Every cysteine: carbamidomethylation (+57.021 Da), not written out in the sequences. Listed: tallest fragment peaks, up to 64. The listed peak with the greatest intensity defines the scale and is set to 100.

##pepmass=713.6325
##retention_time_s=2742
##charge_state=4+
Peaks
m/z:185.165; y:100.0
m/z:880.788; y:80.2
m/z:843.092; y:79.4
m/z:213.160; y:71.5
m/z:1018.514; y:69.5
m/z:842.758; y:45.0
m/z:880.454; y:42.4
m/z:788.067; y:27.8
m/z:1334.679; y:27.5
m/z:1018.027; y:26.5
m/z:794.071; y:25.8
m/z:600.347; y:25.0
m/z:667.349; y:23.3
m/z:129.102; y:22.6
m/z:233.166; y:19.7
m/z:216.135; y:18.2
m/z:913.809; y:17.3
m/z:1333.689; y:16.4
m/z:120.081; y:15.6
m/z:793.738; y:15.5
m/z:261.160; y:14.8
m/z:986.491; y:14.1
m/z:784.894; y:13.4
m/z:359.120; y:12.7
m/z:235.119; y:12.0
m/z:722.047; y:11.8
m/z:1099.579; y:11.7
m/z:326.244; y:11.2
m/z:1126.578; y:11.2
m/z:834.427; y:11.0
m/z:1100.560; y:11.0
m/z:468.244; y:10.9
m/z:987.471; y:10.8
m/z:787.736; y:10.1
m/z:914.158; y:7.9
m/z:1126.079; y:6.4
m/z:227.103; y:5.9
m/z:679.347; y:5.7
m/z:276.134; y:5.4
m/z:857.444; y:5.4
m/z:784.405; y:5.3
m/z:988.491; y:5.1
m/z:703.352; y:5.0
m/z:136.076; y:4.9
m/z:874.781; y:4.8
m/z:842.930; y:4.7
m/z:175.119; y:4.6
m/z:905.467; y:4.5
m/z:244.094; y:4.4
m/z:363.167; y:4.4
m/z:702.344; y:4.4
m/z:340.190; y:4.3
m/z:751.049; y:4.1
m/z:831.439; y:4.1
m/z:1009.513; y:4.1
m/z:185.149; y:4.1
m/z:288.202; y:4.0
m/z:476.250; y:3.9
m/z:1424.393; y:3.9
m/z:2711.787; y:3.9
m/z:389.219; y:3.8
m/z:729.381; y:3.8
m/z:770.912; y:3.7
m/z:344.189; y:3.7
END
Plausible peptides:
* IVIFQSKPEIQ(+0.98)YAPHLEQEPTNLR | confident, 98%
Precursor error: +3.3 ppm
Explained intensity: 76%
Bond coverage: 16 of 23
Protein: Transmembrane protein 59 (TMEM59, Q9BXS4)
Location: 177-200
Observed mass: 2850.501 Da
Order not fixed by the main ion series: I1-V2, P8-E9, I10-Q11, Y12-A13, P14-H15, P20-N22
Peak annotations: 120.081 imm F | 136.076 imm Y | 175.119 y1 | 185.165 a2 | 213.160 b2 | 216.135 int. SK | 227.103 int. PE | 233.166 int. IF-CO | 235.119 int. PH | 261.160 int. IF | 276.134 int. FQ | 288.202 y2 | 326.244 b3 | 340.190 int. PEI | 363.167 int. FQS | 389.219 int. IFQ | 476.250 int. IFQS | 600.347 y5 | 667.349 y11++ | 679.347 y17+++ | 722.047 y18+++ | 729.381 y6 | 751.049 y19+++ | 784.405 y13++ | 793.738 y20+++ | 794.071 y20+++ isotope | 842.758 y21+++ | 843.092 y21+++ isotope | 857.444 y7 | 880.454 y22+++ | 880.788 y22+++ isotope | 905.467 y15++ | 986.491 y8 | 1009.513 y17-H2O++ | 1018.514 y17++ | 1099.579 y9 | 1126.079 y19++ | 1126.578 b19++ | 1333.689 y11

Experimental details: Derived from Homo sapiens. Protease for the digest: trypsin. Peptide fragmentation: HCD.